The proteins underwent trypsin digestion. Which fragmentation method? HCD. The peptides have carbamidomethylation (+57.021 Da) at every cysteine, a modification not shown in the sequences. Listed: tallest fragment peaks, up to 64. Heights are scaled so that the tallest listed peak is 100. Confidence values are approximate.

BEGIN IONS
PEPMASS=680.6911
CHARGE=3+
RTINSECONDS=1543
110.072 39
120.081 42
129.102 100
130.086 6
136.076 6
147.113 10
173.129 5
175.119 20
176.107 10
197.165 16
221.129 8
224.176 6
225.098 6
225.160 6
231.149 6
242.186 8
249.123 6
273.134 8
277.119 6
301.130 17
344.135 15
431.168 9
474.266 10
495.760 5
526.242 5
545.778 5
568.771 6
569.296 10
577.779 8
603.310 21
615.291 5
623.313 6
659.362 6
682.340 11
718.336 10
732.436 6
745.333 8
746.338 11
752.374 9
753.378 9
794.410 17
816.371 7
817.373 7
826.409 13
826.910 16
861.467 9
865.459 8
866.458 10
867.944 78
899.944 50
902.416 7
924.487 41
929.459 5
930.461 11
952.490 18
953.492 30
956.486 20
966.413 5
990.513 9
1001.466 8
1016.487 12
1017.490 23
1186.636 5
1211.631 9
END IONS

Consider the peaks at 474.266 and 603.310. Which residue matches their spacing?
That is a gap of 129.044, so it matches glutamate (E) (residue mass 129.043).

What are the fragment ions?
175.119 -> y1 +R; 474.266 -> y4 +AVE; 603.310 -> y5 +E; 718.336 -> y6 +D; 966.413 -> y8 +TM(+15.99); 826.409 -> y14^2; 899.944 -> y15^2 +F; 956.486 -> y16^2 +L; 242.186 -> b2 +KL; 902.416 -> y8-CH4SO; 1211.631 -> y11-CH4SO; 794.410 -> y14-CH4SO^2; 867.944 -> y15-CH4SO^2; 924.487 -> y16-CH4SO^2; 224.176 -> b2-H2O; 225.160 -> b2-NH3; 659.362 -> prec-CH4SO^3; 120.081 -> imm F; 136.076 -> imm Y; 826.910 -> y14^2 isotope

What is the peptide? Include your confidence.
KLFGYRPLVTM(+15.99)DEAVER
Probability: 0.99

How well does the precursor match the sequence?
That is an error of +0.2 ppm, since the calculated m/z is 680.6909.

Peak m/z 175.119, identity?
For m/z 175.119, the assignment is y1: the last residue (R), charge 1+.

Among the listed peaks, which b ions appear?
b2.